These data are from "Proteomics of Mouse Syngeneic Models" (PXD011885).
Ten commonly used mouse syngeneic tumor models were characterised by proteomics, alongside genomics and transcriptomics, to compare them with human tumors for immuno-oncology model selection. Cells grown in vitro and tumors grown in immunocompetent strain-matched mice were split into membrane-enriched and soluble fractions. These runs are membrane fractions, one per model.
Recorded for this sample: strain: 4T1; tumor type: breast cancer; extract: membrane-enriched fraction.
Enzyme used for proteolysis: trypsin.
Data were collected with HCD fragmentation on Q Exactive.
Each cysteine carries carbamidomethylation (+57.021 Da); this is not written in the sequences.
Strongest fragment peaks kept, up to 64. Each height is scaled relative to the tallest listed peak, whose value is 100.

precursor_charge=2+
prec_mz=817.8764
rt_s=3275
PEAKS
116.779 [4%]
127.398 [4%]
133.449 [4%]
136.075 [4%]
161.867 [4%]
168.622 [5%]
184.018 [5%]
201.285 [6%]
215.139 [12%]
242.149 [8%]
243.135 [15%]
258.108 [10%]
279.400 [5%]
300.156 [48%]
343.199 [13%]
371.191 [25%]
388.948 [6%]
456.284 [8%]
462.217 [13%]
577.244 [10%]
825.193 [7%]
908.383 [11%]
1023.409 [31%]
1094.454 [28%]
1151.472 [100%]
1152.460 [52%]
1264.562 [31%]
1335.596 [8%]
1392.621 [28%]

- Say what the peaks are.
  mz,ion
462.217,y(4)+
577.244,y(5)+ +D
908.383,y(8)+ +TTE
1023.409,y(9)+ +D
1094.454,y(10)+ +A
1151.472,y(11)+ +G
1264.562,y(12)+ +L
1335.596,y(13)+ +A
1392.621,y(14)+ +G
243.135,b(2)+ +LE
300.156,b(3)+ +G
371.191,b(4)+ +A
215.139,a(2)+
343.199,a(4)+
242.149,internal GAL
258.108,internal EGA

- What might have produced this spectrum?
  LEGALGADTTEDGEEK (0.99)

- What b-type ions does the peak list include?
  b2, b3 and b4.

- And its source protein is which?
  Myoferlin (Myof, Q69ZN7), residues 1081 to 1096.